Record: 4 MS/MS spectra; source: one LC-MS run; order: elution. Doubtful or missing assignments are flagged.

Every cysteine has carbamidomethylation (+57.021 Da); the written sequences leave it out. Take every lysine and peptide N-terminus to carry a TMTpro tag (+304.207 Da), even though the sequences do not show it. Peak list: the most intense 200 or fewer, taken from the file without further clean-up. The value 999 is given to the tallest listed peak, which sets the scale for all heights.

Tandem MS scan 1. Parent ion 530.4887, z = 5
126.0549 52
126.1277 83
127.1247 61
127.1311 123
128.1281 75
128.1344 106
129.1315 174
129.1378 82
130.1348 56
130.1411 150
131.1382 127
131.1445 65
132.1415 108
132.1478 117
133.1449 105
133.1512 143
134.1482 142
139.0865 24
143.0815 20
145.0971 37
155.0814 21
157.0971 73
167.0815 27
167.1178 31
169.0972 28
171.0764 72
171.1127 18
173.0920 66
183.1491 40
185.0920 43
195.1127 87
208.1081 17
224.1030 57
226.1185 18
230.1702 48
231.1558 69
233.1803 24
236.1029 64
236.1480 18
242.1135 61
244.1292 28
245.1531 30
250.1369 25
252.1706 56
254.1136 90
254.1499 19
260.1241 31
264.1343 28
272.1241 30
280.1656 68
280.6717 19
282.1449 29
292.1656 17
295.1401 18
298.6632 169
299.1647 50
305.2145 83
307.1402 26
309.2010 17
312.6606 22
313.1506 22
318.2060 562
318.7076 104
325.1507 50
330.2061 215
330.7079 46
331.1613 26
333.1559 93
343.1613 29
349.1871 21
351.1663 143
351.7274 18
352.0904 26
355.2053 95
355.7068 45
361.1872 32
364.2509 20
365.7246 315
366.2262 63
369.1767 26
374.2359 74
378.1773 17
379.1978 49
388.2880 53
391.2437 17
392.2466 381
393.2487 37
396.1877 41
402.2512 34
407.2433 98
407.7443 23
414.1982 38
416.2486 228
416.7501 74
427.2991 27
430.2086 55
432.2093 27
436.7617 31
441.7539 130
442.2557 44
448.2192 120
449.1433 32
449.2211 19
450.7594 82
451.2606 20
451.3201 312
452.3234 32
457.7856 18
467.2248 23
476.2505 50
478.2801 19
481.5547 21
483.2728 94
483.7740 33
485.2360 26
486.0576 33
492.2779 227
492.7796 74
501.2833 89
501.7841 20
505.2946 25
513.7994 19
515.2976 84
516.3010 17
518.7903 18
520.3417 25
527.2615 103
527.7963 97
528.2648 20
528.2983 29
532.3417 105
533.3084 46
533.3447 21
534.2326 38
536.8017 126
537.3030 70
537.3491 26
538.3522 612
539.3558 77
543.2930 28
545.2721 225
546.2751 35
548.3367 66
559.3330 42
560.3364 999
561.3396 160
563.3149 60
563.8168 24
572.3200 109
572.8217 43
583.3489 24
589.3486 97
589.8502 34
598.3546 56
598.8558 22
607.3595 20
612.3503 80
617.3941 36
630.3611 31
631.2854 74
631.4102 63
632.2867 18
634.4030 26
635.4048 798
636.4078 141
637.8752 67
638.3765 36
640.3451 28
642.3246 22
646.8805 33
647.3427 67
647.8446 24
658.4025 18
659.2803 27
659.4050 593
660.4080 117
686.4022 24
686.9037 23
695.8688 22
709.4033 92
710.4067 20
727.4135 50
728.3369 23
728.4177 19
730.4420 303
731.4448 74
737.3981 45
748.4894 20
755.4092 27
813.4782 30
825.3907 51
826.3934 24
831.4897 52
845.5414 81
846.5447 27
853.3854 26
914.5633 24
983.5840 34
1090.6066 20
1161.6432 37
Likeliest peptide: SPAVATS[Phospho]TAAPPPPSSPLPSK
Probability: 55%
Not ruled out: SPAVATSTAAPPPPSS[Phospho]PLPSK 25%; SPAVATSTAAPPPPS[Phospho]SPLPSK 5%
The fragments leave the site open.
Fragment matches (top candidate):
mz,ion
126.1277,reporter
127.1247,reporter
127.1311,reporter
128.1281,reporter
128.1344,reporter
129.1315,reporter
129.1378,reporter
130.1348,reporter
130.1411,reporter
131.1382,reporter
131.1445,reporter
132.1415,reporter
132.1478,reporter
133.1449,reporter
133.1512,reporter
134.1482,reporter
143.0815,AA internal
145.0971,AT-28 internal
155.0814,AT-18 internal
157.0971,PS-28 internal
167.0815,PS-18 internal
167.1178,PP-28 internal
169.0972,PA internal
171.1127,AV internal
173.0920,AT internal
185.0920,PS internal
195.1127,PP internal
226.1185,TAA-18 internal
244.1292,TAA internal
254.1136,PSS-18 internal
264.1343,PPS-18 internal
272.1241,PSS internal
282.1449,PPS internal
292.1656,PPP internal
305.2145,tag ion
309.2010,y3-18^2+
318.2060,y3^2+
318.7076,y3^2+ isotope
364.2509,a1
369.1767,PPSS internal
379.1978,PPPS internal
392.2466,b1
393.2487,b1 isotope
451.3201,y1
452.3234,y1 isotope
457.7856,y6-18^2+
476.2505,PPPPS internal
520.3417,y2-18
532.3417,a3
533.3447,a3 isotope
538.3522,y2
539.3558,y2 isotope
560.3364,b3
561.3396,b3 isotope
598.3546,y9-18^2+
598.8558,y9-18^2+ isotope
607.3595,y9^2+
617.3941,y3-18
631.4102,a4
635.4048,y3
636.4078,y3 isotope
646.8805,y10-18^2+
659.4050,b4
660.4080,b4 isotope
730.4420,b5
731.4448,b5 isotope
748.4894,y4
813.4782,b6-18
831.4897,b6
845.5414,y5
846.5447,y5 isotope
914.5633,y6-18

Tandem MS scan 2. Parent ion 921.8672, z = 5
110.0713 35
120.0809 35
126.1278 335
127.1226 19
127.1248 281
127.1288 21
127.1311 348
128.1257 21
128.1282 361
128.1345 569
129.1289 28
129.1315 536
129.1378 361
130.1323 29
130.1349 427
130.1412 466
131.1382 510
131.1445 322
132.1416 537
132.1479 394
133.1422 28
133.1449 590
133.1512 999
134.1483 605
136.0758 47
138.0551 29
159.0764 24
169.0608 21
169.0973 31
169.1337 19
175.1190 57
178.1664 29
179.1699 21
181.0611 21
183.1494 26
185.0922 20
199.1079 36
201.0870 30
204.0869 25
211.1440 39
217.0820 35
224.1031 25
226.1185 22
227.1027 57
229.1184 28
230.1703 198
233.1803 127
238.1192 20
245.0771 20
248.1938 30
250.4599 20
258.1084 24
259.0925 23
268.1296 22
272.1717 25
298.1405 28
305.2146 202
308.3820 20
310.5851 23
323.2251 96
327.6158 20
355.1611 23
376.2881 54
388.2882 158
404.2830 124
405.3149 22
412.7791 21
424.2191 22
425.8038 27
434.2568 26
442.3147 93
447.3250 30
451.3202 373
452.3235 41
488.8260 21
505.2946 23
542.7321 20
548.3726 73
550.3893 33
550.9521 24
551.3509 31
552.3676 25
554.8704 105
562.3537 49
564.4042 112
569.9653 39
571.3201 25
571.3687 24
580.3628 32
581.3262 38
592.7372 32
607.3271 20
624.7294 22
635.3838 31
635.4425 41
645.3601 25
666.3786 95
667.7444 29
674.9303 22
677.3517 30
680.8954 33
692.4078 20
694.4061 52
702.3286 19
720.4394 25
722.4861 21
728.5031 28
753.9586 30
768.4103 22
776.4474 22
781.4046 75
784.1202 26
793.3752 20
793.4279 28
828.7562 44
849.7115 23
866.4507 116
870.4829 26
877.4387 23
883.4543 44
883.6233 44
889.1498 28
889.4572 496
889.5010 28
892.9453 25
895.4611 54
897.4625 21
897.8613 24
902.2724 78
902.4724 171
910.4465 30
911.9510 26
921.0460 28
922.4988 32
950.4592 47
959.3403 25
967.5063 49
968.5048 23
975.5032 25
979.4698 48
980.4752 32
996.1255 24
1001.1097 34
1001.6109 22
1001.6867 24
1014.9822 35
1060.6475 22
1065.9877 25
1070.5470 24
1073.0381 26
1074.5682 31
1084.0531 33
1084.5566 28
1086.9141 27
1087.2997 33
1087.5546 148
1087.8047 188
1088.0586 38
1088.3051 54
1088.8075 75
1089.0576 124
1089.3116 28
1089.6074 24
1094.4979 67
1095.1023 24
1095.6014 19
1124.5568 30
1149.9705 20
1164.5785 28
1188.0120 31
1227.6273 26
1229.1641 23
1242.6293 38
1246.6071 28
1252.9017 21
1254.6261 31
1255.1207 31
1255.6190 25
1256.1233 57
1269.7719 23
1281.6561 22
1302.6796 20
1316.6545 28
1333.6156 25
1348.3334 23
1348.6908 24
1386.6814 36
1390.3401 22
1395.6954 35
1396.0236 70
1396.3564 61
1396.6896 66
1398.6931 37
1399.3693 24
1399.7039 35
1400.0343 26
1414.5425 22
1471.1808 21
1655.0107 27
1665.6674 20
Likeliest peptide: ARIY[Phospho]AEVLGYGLSGDAGHITAPDPEGEGALRCM[Oxidation]AAALK
Probability: 35%
Not ruled out: ARIYAEVLGY[Phospho]GLSGDAGHITAPDPEGEGALRCM[Oxidation]AAALK 15%; ARIYAEVLGYGLS[Phospho]GDAGHITAPDPEGEGALRCM[Oxidation]AAALK 5%
The fragments leave the site open.
Fragment matches (top candidate):
mz,ion
110.0713,immonium H
126.1278,reporter
127.1226,reporter
127.1248,reporter
127.1288,reporter
127.1311,reporter
128.1257,reporter
128.1282,reporter
128.1345,reporter
129.1289,reporter
129.1315,reporter
129.1378,reporter
130.1323,reporter
130.1349,reporter
130.1412,reporter
131.1382,reporter
131.1445,reporter
132.1416,reporter
132.1479,reporter
133.1422,reporter
133.1449,reporter
133.1512,reporter
134.1483,reporter
136.0758,immonium Y
258.1084,EGA internal
305.2146,tag ion
323.2251,b3^2+
451.3202,y1
452.3235,y1 isotope
564.4042,y2
635.4425,y3
866.4507,b22^3+
889.4572,b13^2+
902.2724,prec-98^5+
902.4724,prec-98^5+ isotope
975.5032,b15^2+
1070.5470,b6-18
1089.0576,y18^2+
1164.5785,b19^2+
1256.1233,y21-17^2+

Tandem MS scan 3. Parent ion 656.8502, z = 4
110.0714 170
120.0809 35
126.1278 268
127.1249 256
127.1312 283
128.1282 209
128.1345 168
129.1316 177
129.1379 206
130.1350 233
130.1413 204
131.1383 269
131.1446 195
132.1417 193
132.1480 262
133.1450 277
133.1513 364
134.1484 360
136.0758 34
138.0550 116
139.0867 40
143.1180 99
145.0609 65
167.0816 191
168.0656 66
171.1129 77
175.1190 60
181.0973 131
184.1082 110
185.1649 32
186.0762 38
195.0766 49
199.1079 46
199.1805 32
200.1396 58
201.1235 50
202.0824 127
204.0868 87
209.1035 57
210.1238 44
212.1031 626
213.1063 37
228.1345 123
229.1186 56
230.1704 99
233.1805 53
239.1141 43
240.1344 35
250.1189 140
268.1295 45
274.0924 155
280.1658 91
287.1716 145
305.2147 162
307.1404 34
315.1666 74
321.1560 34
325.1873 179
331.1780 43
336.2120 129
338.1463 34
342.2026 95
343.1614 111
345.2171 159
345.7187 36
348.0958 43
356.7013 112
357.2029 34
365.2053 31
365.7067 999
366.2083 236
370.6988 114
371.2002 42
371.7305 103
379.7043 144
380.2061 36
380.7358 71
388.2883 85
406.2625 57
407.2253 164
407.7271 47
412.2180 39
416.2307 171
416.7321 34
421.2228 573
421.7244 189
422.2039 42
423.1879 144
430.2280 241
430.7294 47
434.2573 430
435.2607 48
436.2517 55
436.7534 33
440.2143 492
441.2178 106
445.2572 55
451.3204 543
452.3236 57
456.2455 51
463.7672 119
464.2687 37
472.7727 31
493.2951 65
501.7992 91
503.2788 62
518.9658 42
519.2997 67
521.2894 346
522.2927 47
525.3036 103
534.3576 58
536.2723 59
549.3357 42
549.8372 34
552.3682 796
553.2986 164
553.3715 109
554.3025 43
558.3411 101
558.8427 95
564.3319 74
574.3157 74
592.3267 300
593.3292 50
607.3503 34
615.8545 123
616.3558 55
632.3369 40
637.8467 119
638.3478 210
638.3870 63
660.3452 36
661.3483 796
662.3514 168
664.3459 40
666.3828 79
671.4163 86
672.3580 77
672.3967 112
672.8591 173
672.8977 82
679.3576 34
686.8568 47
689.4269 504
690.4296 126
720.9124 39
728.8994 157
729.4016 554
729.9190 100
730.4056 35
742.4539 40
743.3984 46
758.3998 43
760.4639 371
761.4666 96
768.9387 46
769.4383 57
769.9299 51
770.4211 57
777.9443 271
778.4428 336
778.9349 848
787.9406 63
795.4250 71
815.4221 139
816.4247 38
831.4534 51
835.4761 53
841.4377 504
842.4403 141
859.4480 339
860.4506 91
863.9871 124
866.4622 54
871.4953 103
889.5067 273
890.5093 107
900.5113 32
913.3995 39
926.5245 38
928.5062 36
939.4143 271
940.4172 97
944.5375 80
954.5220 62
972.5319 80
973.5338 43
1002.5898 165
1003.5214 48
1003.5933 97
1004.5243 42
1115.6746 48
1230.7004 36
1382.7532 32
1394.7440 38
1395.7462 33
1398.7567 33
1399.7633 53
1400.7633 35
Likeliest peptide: ESAS[Phospho]PTIPNLDLLEAHTK
Probability: 99%
Not ruled out: none
Elemental formula: C100[13C]14H189N24[15N]4O39P
Calculated monoisotopic mass: 2623.3755 Da
Order taken from the database: S4-I7, P8-N9
Fragment matches:
mz,ion
110.0714,immonium H
126.1278,reporter
127.1249,reporter
127.1312,reporter
128.1282,reporter
128.1345,reporter
129.1316,reporter
129.1379,reporter
130.1350,reporter
130.1413,reporter
131.1383,reporter
131.1446,reporter
132.1417,reporter
132.1480,reporter
133.1450,reporter
133.1513,reporter
134.1484,reporter
305.2147,tag ion
325.1873,IPN internal
336.2120,y3-18^2+
338.1463,EAH internal
342.2026,LDL internal
343.1614,NLD internal
345.2171,y3^2+
345.7187,y3^2+ isotope
371.7305,y4-18^2+
380.7358,y4^2+
406.2625,a1
434.2573,b1
435.2607,b1 isotope
436.2517,y5-18^2+
436.7534,y5-18^2+ isotope
440.2143,PNLD internal
441.2178,PNLD internal isotope
445.2572,y5^2+
451.3204,y1
452.3236,y1 isotope
456.2455,NLDL internal
493.2951,a2
501.7992,y6^2+
503.2788,b2-18
518.9658,y11^3+
519.2997,y11^3+ isotope
521.2894,b2
522.2927,b2 isotope
534.3576,y2-18
549.3357,y7-18^2+
549.8372,y7-18^2+ isotope
552.3682,y2
553.2986,PNLDL internal
553.3715,y2 isotope
554.3025,PNLDL internal isotope
558.3411,y7^2+
558.8427,y7^2+ isotope
564.3319,a3
574.3157,b3-18
592.3267,b3
593.3292,b3 isotope
615.8545,y8^2+
616.3558,y8^2+ isotope
661.3483,b4-98
662.3514,b4-98 isotope
666.3828,PNLDLL internal
671.4163,y3-18
672.3967,y9^2+
672.8977,y9^2+ isotope
689.4269,y3
690.4296,y3 isotope
742.4539,y4-18
758.3998,b5-98
760.4639,y4
761.4666,y4 isotope
768.9387,y11-18^2+
769.4383,y11-17^2+
777.9443,y11^2+
778.4428,y11^2+ isotope
859.4480,b6-98
860.4506,b6-98 isotope
871.4953,y5-18
889.5067,y5
890.5093,y5 isotope
939.4143,b6-18
940.4172,b6-18 isotope
972.5319,b7-98
973.5338,b7-98 isotope
1002.5898,y6
1003.5933,y6 isotope
1115.6746,y7
1230.7004,y8

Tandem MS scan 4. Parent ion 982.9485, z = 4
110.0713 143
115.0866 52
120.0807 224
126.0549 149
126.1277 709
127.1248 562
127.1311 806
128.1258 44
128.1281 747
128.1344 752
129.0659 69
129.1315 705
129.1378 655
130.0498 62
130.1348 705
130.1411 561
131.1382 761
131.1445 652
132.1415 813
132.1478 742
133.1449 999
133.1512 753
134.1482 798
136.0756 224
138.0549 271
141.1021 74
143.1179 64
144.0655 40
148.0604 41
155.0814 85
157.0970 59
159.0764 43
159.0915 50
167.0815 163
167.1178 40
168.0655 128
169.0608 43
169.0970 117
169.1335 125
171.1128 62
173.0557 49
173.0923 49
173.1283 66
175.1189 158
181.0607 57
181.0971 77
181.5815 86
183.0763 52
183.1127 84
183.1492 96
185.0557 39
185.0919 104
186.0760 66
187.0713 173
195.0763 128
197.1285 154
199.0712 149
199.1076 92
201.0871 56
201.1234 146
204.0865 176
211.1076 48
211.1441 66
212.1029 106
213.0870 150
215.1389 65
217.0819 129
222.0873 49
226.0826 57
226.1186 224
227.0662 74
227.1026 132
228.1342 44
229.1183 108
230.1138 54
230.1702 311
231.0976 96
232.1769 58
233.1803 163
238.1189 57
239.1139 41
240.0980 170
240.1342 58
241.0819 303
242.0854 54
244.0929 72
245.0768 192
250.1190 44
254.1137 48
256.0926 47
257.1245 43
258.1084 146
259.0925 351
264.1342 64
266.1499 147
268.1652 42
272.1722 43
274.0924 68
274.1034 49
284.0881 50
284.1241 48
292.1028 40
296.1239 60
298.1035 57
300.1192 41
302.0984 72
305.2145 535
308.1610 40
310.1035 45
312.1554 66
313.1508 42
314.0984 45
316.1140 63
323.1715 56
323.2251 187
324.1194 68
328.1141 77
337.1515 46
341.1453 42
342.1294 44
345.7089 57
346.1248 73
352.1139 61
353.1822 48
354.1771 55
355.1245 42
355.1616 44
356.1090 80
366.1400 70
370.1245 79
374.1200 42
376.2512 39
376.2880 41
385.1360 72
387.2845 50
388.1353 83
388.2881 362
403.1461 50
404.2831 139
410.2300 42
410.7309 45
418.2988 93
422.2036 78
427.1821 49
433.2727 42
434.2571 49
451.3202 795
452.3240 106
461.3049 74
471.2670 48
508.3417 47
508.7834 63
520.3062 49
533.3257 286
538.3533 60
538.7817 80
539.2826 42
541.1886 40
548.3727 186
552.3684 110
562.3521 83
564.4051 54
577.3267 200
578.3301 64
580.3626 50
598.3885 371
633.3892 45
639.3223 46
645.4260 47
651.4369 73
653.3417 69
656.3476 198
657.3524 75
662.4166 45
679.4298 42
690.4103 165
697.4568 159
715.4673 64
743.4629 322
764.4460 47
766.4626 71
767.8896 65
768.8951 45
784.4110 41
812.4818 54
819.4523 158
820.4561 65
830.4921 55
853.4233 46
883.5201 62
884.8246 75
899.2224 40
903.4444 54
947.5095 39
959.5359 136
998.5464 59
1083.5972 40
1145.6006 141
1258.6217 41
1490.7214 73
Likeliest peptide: VEPISEGESEEVEVTDIS[Phospho]DEDEEDGEVFK
Probability: 50%
Not ruled out: VEPISEGESEEVEVT[Phospho]DISDEDEEDGEVFK 35%; VEPISEGES[Phospho]EEVEVTDISDEDEEDGEVFK 10%
The fragments leave the site open.
Fragment matches (top candidate):
mz,ion
120.0807,immonium F
126.1277,reporter
127.1248,reporter
127.1311,reporter
128.1258,reporter
128.1281,reporter
128.1344,reporter
129.1315,reporter
129.1378,reporter
130.1348,reporter
130.1411,reporter
131.1382,reporter
131.1445,reporter
132.1415,reporter
132.1478,reporter
133.1449,reporter
133.1512,reporter
134.1482,reporter
256.0926,SEG-18 internal
274.1034,SEG internal
284.0881,EDG-18 internal
298.1035,EGE-18 internal
302.0984,EDG internal
305.2145,tag ion
316.1140,EGE internal
328.1141,ESE-18 internal
346.1248,ESE internal
356.1090,EDE-18 internal
374.1200,EDE internal
376.2880,a1
403.1461,SEGE internal
404.2831,b1
451.3202,y1
452.3240,y1 isotope
533.3257,b2
598.3885,y2
697.4568,y3
715.4673,a4
743.4629,b4
812.4818,b5-18
830.4921,b5
883.5201,y5
959.5359,b6
998.5464,y6
1145.6006,b8
1490.7214,b11

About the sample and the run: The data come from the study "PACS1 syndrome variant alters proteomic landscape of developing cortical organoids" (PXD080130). Sampled organism(s): Homo sapiens. Sample details: material: cortical organoids. Enzyme used for proteolysis: trypsin. The measurements used Orbitrap Fusion Lumos as the mass spectrometer and HCD for fragmentation.